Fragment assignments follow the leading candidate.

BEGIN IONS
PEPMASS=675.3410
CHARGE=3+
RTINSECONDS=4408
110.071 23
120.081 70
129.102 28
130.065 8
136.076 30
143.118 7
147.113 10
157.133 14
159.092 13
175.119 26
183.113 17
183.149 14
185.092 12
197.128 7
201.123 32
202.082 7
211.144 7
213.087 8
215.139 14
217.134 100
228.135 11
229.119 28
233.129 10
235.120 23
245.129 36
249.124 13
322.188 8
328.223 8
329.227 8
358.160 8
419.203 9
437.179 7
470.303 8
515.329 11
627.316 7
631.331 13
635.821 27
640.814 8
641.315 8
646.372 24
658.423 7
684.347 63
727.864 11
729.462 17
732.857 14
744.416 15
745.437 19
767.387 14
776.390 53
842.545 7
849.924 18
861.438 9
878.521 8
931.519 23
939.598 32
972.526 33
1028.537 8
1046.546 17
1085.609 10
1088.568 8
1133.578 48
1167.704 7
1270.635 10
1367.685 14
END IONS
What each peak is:
| m/z | ion |
|---|---|
| 175.12 | y1 +R |
| 515.33 | y4 +NLL |
| 646.37 | y5 +M |
| 745.44 | y6 +V |
| 931.52 | y7 +W |
| 1046.55 | y8 +D |
| 1133.58 | y9 +S |
| 1270.64 | y10 +H |
| 635.82 | y10^2+ |
| 1367.69 | y11 +P |
| 684.35 | y11^2+ |
| 727.86 | y12^2+ +S |
| 776.39 | y13^2+ +P |
| 849.92 | y14^2+ +F |
| 229.12 | b2 +LD |
| 1028.54 | y8-18 |
| 767.39 | y13-18^2+ |
| 201.12 | a2 |
| 185.09 | int(PS) |
| 213.09 | int(DP) |
| 217.13 | int(PF-28) |
| 228.14 | int(NL) |
| 235.12 | int(PH) |
| 245.13 | int(PF) |
| 419.20 | int(PSPH) |
| 437.18 | int(PHSD) |
| 110.07 | immonium H |
| 120.08 | immonium F |
| 159.09 | immonium W |
Candidate: LDPFPSPHSDWVMNLLR
Assignment confidence: 0.99
Mods: none
Formula: C93H138N24O25S
Monoisotopic mass: 2022.9986 Da
Error: +1.3 ppm
Cleavages seen: 13 of 16
Observed mass: 2023.001 Da
Stretches of unproven order: L1-D2, N14-L16

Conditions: Proteolysis was carried out with trypsin. The instrument in this experiment was Orbitrap Exploris 480; ions were fragmented by HCD.